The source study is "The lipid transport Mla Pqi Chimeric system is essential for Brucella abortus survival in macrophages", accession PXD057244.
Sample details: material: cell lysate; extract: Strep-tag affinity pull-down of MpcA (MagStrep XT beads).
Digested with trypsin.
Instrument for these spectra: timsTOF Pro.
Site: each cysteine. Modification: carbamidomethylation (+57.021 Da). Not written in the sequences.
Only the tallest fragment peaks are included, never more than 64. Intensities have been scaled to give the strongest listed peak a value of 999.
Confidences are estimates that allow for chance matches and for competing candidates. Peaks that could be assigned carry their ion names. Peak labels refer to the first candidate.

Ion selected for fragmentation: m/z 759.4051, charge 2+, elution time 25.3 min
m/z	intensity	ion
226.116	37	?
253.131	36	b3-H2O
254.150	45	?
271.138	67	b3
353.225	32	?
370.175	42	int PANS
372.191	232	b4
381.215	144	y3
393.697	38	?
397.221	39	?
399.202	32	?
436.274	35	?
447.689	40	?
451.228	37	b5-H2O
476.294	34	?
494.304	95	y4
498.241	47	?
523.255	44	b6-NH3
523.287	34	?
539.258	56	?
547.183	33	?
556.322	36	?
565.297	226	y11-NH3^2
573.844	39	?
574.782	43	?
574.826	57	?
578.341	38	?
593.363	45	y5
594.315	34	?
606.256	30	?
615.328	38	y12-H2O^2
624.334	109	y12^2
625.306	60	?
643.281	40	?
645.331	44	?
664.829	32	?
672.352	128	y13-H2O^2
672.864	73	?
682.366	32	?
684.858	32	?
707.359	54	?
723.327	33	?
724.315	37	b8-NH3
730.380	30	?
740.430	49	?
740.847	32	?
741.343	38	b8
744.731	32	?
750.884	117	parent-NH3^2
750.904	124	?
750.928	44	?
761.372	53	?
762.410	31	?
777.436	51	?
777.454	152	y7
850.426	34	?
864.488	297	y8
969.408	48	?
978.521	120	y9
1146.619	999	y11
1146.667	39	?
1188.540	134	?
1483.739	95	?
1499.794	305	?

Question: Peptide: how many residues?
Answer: Length: 15 residues.

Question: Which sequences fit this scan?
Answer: GVNTPANSPSVIYAK
Probability: 99%